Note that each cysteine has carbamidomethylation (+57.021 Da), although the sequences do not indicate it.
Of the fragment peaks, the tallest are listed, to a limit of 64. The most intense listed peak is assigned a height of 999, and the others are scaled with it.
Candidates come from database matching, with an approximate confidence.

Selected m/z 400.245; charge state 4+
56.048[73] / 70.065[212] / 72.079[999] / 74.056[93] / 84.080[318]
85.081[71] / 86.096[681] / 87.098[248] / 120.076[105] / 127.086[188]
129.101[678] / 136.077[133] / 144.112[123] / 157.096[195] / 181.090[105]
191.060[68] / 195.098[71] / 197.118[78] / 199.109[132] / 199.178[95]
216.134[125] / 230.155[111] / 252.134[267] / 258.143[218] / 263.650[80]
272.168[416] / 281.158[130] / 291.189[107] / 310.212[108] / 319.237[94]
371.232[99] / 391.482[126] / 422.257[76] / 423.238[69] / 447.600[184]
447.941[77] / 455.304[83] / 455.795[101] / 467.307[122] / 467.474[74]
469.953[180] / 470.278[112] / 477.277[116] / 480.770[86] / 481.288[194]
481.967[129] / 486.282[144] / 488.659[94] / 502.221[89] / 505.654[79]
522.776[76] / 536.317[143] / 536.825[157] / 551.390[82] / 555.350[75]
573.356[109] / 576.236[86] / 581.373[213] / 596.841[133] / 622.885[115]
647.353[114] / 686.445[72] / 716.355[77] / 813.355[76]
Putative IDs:
- GVTPK(carb)YSLKPLVPR, probability 25%
- another sequence or form, probability 75%
Measured neutral mass: 1596.951 Da
Labelled peaks: y2 at 272.168, y3 at 371.232, y5 at 581.373, y5++ at 291.189, y9++ at 536.825, y11+++ at 447.600, y12+++ at 481.288, b2 at 157.096, b3 at 258.143, b5++ at 263.650, a2 at 129.101, int PLV at 310.212, imm P at 70.065, imm V at 72.079, imm K-NH3 at 84.080, imm L/I at 86.096, imm Y at 136.077

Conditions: The material is from Morus alba. Lyophilized cells washed, phenol protein extraction, methanol/ammonium acetate precipitation, trypsin digestion, C18 cleanup; Agilent 1290 UHPLC with AdvanceBio Peptide mapping column, 3-40% ACN gradient, 6550 iFunnel Q-TOF, Auto MS/MS top 20, label-free. Conditions of this sample: material: suspension culture cells; extract: total protein, phenol extraction, tryptic digest. Peptides were produced with trypsin as the protease. Fragmentation was carried out by CID, with 6550 iFunnel Q-TOF LC/MS as the instrument.